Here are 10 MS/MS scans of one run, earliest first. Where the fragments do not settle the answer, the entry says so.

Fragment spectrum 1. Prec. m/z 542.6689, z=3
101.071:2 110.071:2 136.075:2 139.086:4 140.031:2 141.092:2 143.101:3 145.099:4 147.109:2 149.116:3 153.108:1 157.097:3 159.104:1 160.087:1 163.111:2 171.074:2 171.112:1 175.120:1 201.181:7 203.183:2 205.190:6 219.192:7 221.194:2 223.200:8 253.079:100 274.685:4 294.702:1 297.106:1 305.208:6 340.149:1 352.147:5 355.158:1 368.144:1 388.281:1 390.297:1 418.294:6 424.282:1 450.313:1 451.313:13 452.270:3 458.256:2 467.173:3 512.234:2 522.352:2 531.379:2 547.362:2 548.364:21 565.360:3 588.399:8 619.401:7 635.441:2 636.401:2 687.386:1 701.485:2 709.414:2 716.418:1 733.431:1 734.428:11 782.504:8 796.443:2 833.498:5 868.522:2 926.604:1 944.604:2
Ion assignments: immonium Q = 101.071; a1 = 390.297; b1 = 418.294; y1 = 451.313; b2 = 531.379; y2 = 565.360; b3 = 588.399; b4 = 701.485; y4 = 709.414; y5 = 796.443
Possible identities:
1) [+304.2054]-IIGLQSGSNK[+304.2054] isolated at M+1: 0.90
Species: Penaeus vannamei; Precursor neutral mass: 1624.985 Da (M+1 peak)

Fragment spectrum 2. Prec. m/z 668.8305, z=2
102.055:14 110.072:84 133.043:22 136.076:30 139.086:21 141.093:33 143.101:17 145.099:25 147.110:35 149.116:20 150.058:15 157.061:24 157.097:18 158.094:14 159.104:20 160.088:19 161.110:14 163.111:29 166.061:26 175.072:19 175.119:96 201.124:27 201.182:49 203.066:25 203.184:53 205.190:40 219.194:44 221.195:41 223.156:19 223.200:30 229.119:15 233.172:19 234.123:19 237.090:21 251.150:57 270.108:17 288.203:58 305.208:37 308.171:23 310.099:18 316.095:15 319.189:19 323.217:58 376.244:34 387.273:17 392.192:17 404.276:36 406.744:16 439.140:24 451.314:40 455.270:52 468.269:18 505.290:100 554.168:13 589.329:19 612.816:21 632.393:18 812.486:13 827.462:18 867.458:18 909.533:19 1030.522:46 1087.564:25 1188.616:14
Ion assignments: immonium E = 102.055; immonium C(cam) = 133.043; y1 = 150.058; y2 = 237.090; b1 = 376.244; b2 = 505.290; b5 = 827.462
Possible identities:
1) [+304.2054]-AEPPQC[+57.0215]LSM: 0.60
Precursor neutral mass: 1335.646 Da

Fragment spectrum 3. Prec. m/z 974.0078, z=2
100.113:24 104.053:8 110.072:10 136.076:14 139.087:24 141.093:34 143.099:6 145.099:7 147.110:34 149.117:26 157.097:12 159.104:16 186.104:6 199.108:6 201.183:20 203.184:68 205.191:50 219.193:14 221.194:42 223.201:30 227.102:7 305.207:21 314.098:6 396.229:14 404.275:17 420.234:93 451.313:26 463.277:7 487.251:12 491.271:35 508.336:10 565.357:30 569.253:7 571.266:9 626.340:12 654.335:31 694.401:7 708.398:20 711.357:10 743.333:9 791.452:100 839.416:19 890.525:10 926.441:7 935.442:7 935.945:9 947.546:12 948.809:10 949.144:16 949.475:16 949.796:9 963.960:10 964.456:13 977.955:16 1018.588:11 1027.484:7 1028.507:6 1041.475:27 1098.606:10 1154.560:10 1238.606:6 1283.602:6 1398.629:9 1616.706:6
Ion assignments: none
Possible identities: no peptide assigned
Precursor neutral mass: 1946.001 Da

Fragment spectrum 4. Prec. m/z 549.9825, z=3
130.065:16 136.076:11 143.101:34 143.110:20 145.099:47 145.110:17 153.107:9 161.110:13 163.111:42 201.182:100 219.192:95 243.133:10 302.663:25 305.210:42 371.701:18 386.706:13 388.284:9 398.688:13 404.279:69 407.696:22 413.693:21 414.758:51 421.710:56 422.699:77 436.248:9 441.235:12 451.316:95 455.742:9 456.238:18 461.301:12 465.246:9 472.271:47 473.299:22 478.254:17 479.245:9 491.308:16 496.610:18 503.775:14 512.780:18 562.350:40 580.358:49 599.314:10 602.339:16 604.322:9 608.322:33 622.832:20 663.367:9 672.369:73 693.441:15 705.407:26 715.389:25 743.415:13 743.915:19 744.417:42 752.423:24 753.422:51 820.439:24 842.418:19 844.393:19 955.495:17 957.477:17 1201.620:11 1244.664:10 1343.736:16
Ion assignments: whole tag = 305.210; b1 = 404.279; y1 = 451.316; y5^2+ = 472.271; b2-18 = 473.299; b2 = 491.308; y2-18 = 562.350; y2 = 580.358; y8^2+ = 622.832; y3 = 693.441; b4 = 705.407; b5 = 842.418; b6 = 955.495; y8 = 1244.664
Possible identities:
1) [+304.2054]-VSVDDLIEK[+304.2054] with a sodium ion in place of a proton (+21.982 Da); the site is not settled: 0.90
Species: Penaeus vannamei; Precursor neutral mass: 1646.926 Da

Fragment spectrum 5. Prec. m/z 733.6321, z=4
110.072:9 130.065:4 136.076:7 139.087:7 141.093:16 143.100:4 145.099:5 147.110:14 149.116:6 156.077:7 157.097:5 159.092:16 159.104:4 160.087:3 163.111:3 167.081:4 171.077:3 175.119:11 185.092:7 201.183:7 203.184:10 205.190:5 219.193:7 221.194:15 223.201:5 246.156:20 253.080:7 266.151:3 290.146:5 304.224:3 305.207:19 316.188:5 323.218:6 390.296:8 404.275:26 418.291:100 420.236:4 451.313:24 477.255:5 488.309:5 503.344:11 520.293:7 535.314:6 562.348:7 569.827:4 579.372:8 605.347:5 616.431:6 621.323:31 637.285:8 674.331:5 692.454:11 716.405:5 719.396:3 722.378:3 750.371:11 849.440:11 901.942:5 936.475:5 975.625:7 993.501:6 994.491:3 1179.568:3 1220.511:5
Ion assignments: immonium W = 159.092; y1 = 451.313; b2 = 477.255; y6^2+ = 488.309; y2-17 = 562.348; y2 = 579.372; b3 = 637.285; y3 = 692.454; a4 = 722.378; b4 = 750.371; b5 = 849.440; b6 = 936.475; y6 = 975.625; b7 = 993.501; b8 = 1179.568
Possible identities:
1) [+304.2054]-GDC[+57.0215]IVSGWGTTSEGGSTPSVLQK[+304.2054]: 0.99
Error: +3.0 ppm; Precursor neutral mass: 2930.499 Da

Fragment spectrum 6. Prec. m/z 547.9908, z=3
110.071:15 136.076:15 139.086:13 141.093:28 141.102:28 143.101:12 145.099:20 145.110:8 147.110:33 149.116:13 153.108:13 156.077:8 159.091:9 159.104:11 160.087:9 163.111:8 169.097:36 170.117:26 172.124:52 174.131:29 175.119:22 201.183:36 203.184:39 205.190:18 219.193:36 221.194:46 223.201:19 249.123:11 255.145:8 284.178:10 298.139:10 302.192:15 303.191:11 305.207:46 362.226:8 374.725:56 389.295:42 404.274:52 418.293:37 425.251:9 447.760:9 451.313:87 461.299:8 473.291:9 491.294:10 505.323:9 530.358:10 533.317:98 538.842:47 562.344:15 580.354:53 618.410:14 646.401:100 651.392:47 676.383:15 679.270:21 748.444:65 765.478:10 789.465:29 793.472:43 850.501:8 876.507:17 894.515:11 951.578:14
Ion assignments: int. PA-28 = 141.102; int. PA = 169.097; int. FT = 249.123; int. PAE = 298.139; whole tag = 305.207; y4^2+ = 374.725; b1 = 404.274; y5^2+ = 425.251; y1 = 451.313; a2 = 505.323; b2 = 533.317; y2-18 = 562.344; y2 = 580.354; a3 = 618.410; b3 = 646.401; y3 = 651.392; y4 = 748.444; a4 = 765.478; b4 = 793.472; b5-18 = 876.507; b5 = 894.515
Possible identities:
1) [+304.2054]-VELFTPAEK[+304.2054]: 0.99
Error: -5.7 ppm; Species: Penaeus vannamei; Precursor neutral mass: 1640.951 Da

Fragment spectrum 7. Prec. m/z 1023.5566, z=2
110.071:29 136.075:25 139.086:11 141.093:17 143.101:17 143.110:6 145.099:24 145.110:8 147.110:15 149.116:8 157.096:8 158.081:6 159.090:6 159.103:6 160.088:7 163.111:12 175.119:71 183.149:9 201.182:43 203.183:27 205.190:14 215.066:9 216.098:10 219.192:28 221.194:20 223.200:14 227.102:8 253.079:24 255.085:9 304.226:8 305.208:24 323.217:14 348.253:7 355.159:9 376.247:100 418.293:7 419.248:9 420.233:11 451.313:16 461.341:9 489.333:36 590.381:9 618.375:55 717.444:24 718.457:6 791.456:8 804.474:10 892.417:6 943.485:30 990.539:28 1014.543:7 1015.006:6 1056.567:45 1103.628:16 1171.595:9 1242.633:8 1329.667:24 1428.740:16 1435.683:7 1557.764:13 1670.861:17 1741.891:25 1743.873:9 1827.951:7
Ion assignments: y1 = 175.119; int. QS = 216.098; int. PE = 227.102; a1 = 348.253; int. PEQ = 355.159; b1 = 376.247; a2 = 461.341; b2 = 489.333; a3 = 590.381; b3 = 618.375; b4 = 717.444; b5 = 804.474; y8 = 943.485; b7 = 990.539; precursor-18^2+ = 1014.543; y9 = 1056.567; b8 = 1103.628; y10 = 1171.595; y11 = 1242.633; y12 = 1329.667; y13 = 1428.740; y14 = 1557.764; y15 = 1670.861
Possible identities:
1) [+304.2054]-ALEVSADLPEQSVIDR: 0.99
Error: +1.9 ppm; Species: Penaeus vannamei; Precursor neutral mass: 2045.099 Da

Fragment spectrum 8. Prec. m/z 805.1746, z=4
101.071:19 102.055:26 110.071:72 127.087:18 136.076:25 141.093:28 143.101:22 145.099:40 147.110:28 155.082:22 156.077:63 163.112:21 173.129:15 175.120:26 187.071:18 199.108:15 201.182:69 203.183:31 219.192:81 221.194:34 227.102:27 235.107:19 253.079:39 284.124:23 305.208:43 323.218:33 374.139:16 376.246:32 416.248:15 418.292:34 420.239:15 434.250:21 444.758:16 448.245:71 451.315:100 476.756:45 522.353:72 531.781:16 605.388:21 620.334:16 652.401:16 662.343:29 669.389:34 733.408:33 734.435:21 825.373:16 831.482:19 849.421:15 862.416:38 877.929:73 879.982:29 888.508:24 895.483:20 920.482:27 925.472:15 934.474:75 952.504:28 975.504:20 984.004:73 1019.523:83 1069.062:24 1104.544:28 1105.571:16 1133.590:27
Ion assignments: immonium Q = 101.071; immonium E = 102.055; immonium H = 110.071; int. GP-28 = 127.087; int. GP = 155.082; int. DA = 187.071; int. PE-28 = 199.108; int. PE = 227.102; int. GPE = 284.124; int. PEM[+15.9949] = 374.139; b1 = 376.246; y5-64^2+ = 416.248; y6-64^2+ = 444.758; y5^2+ = 448.245; y1 = 451.315; y6^2+ = 476.756; y2 = 522.353; y7-18^2+ = 531.781; y3-64 = 605.388; b5 = 662.343; y3 = 669.389; y4-64 = 734.435; y5-64 = 831.482; b14^2+ = 849.421; b7 = 862.416; b15^2+ = 877.929; y6-64 = 888.508; y5 = 895.483; b16-18^2+ = 925.472; b16^2+ = 934.474; y6 = 952.504; b8 = 975.504; b17^2+ = 984.004; b18^2+ = 1019.523; b19^2+ = 1069.062; b9 = 1104.544
Possible identities:
1) [+304.2054]-AGGGDAELEIIDDHGLVAVQGPEM[+15.9949]AK[+304.2054] isolated at M+1: 0.95
Species: Penaeus vannamei; Precursor neutral mass: 3216.669 Da (M+1 peak)

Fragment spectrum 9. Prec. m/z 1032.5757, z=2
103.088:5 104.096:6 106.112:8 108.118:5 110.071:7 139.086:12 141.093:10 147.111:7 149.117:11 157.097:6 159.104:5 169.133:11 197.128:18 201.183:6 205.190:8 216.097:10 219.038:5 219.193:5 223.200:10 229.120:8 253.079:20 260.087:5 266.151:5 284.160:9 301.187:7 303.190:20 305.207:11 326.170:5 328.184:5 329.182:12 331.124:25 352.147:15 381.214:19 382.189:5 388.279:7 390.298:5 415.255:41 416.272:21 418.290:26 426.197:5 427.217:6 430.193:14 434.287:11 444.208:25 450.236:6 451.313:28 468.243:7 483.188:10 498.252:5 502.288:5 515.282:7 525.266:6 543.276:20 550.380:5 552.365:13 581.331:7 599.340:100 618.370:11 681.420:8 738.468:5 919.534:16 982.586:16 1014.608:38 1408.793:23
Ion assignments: b3 = 328.184; y1-17 = 434.287; y1 = 451.313; a6 = 515.282; b6-18 = 525.266; b6 = 543.276; y2 = 552.365; y4 = 738.468; y6 = 982.586; y10 = 1408.793
Possible identities:
1) IVDSGAIPVETPFSVTK[+304.2054]: 0.90
Error: -4.3 ppm; Species: Penaeus vannamei; Precursor neutral mass: 2063.137 Da

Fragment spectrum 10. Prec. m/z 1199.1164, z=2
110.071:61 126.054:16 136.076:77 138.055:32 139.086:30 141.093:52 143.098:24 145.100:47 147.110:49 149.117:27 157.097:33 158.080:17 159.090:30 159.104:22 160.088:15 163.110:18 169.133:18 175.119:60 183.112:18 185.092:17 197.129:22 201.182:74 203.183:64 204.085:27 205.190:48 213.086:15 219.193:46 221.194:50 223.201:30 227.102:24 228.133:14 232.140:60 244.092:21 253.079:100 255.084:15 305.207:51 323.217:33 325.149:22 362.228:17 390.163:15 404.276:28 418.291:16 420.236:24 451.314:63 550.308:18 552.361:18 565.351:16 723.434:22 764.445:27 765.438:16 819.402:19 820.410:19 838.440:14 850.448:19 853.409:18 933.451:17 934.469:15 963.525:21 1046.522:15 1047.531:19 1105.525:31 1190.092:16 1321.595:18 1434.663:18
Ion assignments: immonium W = 159.090; y1 = 175.119; y2 = 232.140; b3 = 550.308; b7 = 850.448; b8 = 963.525; y10 = 1105.525; precursor-18^2+ = 1190.092; y12 = 1321.595; y13 = 1434.663
Possible identities:
1) [+304.2054]-TGSAGTAIITDSEAALWTDGR: 0.85
Error: +2.3 ppm; Species: Penaeus vannamei; Precursor neutral mass: 2396.218 Da

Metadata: Source organism: Penaeus vannamei. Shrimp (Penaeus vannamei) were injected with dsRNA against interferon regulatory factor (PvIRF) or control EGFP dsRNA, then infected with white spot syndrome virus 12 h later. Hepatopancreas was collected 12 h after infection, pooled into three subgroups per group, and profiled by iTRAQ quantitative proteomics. Sample conditions: material: hepatopancreas; treatment: white spot syndrome virus infection; time: 12 h post infection. The proteins were cleaved with trypsin. Acquisition was done on Q Exactive HF.